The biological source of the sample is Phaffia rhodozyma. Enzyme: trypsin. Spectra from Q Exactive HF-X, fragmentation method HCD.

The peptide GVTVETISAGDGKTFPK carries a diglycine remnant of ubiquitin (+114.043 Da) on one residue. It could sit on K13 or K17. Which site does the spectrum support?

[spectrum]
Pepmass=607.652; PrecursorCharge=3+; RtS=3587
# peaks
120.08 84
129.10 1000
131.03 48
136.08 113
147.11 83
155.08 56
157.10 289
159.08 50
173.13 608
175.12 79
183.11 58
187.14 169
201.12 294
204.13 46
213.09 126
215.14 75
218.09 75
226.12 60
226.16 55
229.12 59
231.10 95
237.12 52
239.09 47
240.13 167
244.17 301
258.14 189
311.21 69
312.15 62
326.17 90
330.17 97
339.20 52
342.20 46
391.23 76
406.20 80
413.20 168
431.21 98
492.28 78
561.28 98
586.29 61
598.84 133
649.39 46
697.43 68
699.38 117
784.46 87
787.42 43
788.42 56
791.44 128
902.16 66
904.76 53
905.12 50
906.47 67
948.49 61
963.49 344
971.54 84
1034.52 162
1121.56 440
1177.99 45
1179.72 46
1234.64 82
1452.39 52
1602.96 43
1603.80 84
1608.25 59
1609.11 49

K13 accounts for y1 at 147.11, y2 at 244.17 and y4 at 492.28, which K17 cannot do. The peptide is GVTVETISAGDGK(+114.04)TFPK, with the modification on K13.

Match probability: 99%
Annotated peaks: 120.08 -> immonium F; 129.10 -> a2; 147.11 -> y1; 157.10 -> b2; 159.08 -> internal SA; 173.13 -> internal VT-CO; 183.11 -> internal VT-H2O; 187.14 -> internal TI-CO; 201.12 -> internal VT; 213.09 -> internal ET-H2O; 215.14 -> internal TI; 226.16 -> y2-H2O; 229.12 -> internal VE; 231.10 -> internal ET; 240.13 -> b3-H2O; 244.17 -> y2; 258.14 -> b3; 312.15 -> internal TVE-H2O; 330.17 -> internal TVE; 339.20 -> b4-H2O; 391.23 -> y3; 431.21 -> internal TVET; 492.28 -> y4; 561.28 -> y10++; 787.42 -> b8; 791.44 -> y6; 906.47 -> y7; 963.49 -> y8; 1034.52 -> y9; 1121.56 -> y10; 1234.64 -> y11